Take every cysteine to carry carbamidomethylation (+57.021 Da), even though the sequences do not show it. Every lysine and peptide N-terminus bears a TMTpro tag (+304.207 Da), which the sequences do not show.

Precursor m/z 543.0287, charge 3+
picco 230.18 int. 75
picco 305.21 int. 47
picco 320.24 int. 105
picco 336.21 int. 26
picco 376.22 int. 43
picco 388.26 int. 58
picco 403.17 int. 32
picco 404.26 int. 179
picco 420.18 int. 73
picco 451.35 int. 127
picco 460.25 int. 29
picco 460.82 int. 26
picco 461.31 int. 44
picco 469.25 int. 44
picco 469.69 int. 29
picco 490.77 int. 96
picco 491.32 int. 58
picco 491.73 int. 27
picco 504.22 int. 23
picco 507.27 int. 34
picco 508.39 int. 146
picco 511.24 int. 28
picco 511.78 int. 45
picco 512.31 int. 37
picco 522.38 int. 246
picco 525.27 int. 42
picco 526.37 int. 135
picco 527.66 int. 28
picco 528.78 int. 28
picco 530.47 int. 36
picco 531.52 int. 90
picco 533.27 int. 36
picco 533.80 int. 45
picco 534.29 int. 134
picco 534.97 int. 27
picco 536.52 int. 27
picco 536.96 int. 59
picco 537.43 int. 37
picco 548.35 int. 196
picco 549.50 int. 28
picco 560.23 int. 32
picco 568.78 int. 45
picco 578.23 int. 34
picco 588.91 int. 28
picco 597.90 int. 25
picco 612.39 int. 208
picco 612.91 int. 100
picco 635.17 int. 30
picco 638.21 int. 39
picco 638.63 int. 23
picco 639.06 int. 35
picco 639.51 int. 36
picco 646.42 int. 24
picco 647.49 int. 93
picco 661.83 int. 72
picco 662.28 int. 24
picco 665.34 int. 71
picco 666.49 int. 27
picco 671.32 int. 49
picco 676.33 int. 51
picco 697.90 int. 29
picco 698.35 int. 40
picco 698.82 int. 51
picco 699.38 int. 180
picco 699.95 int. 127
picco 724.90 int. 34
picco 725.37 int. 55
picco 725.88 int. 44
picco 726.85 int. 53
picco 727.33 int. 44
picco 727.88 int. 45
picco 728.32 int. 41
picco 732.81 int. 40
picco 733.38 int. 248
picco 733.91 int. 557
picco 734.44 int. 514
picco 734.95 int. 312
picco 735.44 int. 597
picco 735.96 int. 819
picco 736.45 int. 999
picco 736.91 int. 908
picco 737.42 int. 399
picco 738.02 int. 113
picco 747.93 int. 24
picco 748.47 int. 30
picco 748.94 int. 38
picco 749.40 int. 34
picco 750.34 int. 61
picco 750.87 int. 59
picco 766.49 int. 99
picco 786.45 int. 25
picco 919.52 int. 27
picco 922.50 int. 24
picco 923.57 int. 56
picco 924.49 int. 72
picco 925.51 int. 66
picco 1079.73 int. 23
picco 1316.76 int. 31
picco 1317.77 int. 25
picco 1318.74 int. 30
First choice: VSGVKPK
Certainty: probable
Mods: only the fixed ones
Monoisotopic mass: 1626.0650 Da
Intensity explained: 10%
Bonds covered: 4 of 6
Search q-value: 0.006
Stretches of unproven order: G3-V4, K5-P6
Assigned peaks:
y6(2+) 612.39
y2 or b3 548.35
b1 404.26
y1 451.35
y3(2+) 490.77
b4 647.49
b5-H2O(2+) or y4-H2O(2+) 531.52
b2 491.32
b6(2+) 588.91

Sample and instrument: The sample is from Homo sapiens. Sample conditions: strain: Ramos; material: cells; extract: streptavidin enrichment of probe-labelled proteins (protein-directed ABPP); method: TMT multiplex, MS3, Orbitrap; multiplexed conditions: DMSO or competitors FWG-1A, FWG-1B, FWG-2A, FWG-2B (50 µM, 3 h) followed by alkyne probes FWG-3A, FWG-3B, FWG-4A, FWG-4B (10 µM, 1 h); fraction: 10. Proteins were digested with trypsin. Fragmentation was done with CID. Low-resolution MS/MS; allow 0.5 m/z on fragment masses.